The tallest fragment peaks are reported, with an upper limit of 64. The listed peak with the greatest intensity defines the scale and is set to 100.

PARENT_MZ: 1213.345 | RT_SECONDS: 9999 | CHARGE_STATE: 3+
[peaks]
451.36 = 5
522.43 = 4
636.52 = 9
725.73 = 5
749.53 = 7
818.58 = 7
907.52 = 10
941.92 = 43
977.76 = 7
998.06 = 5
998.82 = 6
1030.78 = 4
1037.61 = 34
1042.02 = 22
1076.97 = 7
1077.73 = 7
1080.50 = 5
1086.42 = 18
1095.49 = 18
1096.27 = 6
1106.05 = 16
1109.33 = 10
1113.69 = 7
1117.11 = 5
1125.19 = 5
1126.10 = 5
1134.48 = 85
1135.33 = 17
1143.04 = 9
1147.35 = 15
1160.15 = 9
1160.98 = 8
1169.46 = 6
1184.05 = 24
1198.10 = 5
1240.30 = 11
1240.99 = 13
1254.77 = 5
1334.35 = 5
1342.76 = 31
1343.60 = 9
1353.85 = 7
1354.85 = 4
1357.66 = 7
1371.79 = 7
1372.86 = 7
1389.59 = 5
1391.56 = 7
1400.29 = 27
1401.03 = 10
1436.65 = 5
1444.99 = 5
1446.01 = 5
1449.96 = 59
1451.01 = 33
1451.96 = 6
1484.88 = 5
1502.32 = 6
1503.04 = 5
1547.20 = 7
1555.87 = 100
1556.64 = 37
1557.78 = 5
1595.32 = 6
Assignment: ELASQPDVDGFLVGGASLK[TMTpro]PEFVDIINAK[TMTpro] [secure]
PTMs: a TMTpro tag on K19 and a TMTpro tag on K29 | Chemical formula: C153[13C]14H267N35[15N]4O50 | Intensity explained: 67% | Source protein: Triosephosphate isomerase (TPI1, P60174) | Position in protein: 220-248 | Organism: Homo sapiens
Peak annotations: y1 at 451.36 | y2 at 522.43 | y3 at 636.52 | y4 at 749.53 | y6 at 977.76 | y10 at 1449.96 | y10^2 at 725.73 | y11^2 at 941.92 | y13^2 at 1042.02 | y15^2 at 1106.05 | y16^2 at 1134.48 | y17^2 at 1184.05 | y18^2 at 1240.30 | y20^2 at 1342.76 | y21^2 at 1400.29 | y24^2 at 1555.87 | y24^3 at 1037.61 | y26^3 at 1109.33 | b13 at 1371.79 | b19^2 at 1095.49 | b12-H2O at 1254.77 | b13-H2O at 1353.85 | b19-H2O^2 at 1086.42 | b13-H2O 13C at 1354.85 | b13 13C at 1372.86 | y10 13C at 1451.01

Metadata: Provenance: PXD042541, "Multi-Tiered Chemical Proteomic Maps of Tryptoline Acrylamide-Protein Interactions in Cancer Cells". The biological source of the sample is Homo sapiens. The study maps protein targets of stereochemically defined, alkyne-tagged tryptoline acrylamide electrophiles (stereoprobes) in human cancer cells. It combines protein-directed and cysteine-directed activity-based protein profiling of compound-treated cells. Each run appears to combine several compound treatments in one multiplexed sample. Recorded for this sample: strain: Ramos; material: cells. The peptides result from digestion with trypsin. Method used for fragmentation: CID. Fragment masses are of low resolution, good to about 0.5 m/z.